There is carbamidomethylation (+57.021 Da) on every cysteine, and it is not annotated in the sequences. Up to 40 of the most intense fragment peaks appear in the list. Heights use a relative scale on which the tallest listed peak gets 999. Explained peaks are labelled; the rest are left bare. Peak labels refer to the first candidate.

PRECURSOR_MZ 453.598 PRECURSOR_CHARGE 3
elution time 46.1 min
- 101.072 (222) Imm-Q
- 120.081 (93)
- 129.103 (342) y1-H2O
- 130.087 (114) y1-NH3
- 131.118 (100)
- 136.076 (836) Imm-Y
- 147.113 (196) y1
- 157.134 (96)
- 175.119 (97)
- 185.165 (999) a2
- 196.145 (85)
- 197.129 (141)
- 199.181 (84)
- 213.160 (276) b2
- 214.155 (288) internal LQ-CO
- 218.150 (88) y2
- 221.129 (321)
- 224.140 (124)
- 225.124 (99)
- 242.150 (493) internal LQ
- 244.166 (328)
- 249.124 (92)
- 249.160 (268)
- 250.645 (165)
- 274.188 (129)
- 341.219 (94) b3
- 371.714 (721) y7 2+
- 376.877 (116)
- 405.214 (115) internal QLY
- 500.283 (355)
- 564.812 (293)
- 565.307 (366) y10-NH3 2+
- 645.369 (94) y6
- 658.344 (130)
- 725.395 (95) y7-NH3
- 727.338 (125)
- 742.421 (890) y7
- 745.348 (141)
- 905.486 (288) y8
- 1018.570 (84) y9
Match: VLQLYPNNKAAK, probability 99%
Theoretical neutral mass: 1357.7718 Da | Share of listed intensity explained: 66% | Bonds covered: 7 of 11

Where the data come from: Sampled organism(s): Homo sapiens. The sample: strain: K562; material: cytoplasmic fraction; extract: total protein; method: nanoLC-MS/MS Q Exactive Plus, data-dependent. Digestion of the proteins employed trypsin. Fragmentation used: HCD.